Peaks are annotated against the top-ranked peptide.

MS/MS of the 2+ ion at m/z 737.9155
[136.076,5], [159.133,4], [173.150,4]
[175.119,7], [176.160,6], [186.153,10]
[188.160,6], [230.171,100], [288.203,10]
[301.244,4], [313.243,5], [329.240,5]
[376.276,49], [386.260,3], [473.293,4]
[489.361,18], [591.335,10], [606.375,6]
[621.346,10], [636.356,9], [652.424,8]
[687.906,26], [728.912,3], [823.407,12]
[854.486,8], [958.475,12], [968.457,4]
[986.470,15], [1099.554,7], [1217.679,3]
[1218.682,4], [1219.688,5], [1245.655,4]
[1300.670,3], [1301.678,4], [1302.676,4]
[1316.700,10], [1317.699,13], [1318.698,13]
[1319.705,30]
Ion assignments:
* 376.276 = y1+ +K(tmt)
* 489.361 = y2+ +L
* 652.424 = y3+ +Y
* 854.486 = y5+ +DS
* 621.346 = b2+ +(tmt)-YK(succ)
* 823.407 = b4+ +DS
* 986.470 = b5+ +Y
* 1099.554 = b6+ +L
* 968.457 = b5-H2O+
* 958.475 = a5+
* 728.912 = parent-H2O++
* 136.076 = immonium Y
* 230.171 = tag ion
Rank 1: (tmt)-YK(succ)DSYLK(tmt)
Certainty: strong
Mods: a TMT 6/10/11-plex tag on the N-terminus, succinylation on K2 and a TMT 6/10/11-plex tag on K7; Elemental formula: C63[13C]8H109N11[15N]2O20; Theoretical neutral mass: 1473.8121 Da; Precursor mass error: +3.0 ppm; Share of listed intensity explained: 54%; Cleavages seen: 4 of 6; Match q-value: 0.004; Protein's organism: Mus musculus; Precursor neutral mass: 1473.816 Da; Order not fixed by the main ion series: Y1-K2, D3-S4

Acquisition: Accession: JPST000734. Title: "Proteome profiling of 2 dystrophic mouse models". Derived from Mus musculus. Recorded for this sample: strain: C57BL/6 background; material: tibialis anterior muscle; health: mixed: healthy and Duchenne muscular dystrophy models; time: 80 weeks of age; multiplexed genotypes: wild type, mdx, mdx52 (3 mice each); fraction: IEF fraction 41. Protease: trypsin. Fragmentation: HCD; instrument: Q Exactive.